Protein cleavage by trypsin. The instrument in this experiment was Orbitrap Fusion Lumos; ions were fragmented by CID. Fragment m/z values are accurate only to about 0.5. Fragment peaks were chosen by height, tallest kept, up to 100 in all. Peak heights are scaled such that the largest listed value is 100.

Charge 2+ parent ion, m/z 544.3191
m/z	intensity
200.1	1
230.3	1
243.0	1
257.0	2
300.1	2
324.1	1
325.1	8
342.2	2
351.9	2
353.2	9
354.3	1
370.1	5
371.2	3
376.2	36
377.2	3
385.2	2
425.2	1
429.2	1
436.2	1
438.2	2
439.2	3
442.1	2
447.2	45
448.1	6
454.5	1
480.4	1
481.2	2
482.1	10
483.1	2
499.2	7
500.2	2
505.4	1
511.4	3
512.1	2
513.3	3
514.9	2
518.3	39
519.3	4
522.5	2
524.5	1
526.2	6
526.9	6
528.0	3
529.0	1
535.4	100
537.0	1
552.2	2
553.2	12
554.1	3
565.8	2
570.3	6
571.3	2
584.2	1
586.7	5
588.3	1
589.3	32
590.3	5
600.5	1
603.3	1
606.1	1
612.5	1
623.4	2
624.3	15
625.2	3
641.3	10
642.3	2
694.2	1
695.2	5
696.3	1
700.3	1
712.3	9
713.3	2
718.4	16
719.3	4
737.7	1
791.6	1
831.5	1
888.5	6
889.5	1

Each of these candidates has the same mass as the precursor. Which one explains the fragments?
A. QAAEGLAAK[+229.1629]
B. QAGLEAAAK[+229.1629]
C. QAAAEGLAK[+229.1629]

Chosen: B (QAGLEAAAK[+229.1629]). How many b and y ions match? 9 for A, 15 for B and 9 for C.

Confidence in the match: near certain
Assigned peaks:
353.2 → b4-NH3
354.3 → b4-NH3 M+1
370.1 → b4
376.2 → y1
377.2 → y1 M+1
447.2 → y2
448.1 → y2 M+1
482.1 → b5-NH3
483.1 → b5-NH3 M+1
499.2 → b5
500.2 → b5 M+1
518.3 → y3
519.3 → y3 M+1
535.4 → precursor-H2O 2+
552.2 → b6-H2O
553.2 → b6-NH3
554.1 → b6-NH3 M+1
570.3 → b6
571.3 → b6 M+1
589.3 → y4
590.3 → y4 M+1
623.4 → b7-H2O
624.3 → b7-NH3
625.2 → b7-NH3 M+1
641.3 → b7
642.3 → b7 M+1
695.2 → b8-NH3
696.3 → b8-NH3 M+1
712.3 → b8
713.3 → b8 M+1
718.4 → y5
719.3 → y5 M+1
888.5 → y7
889.5 → y7 M+1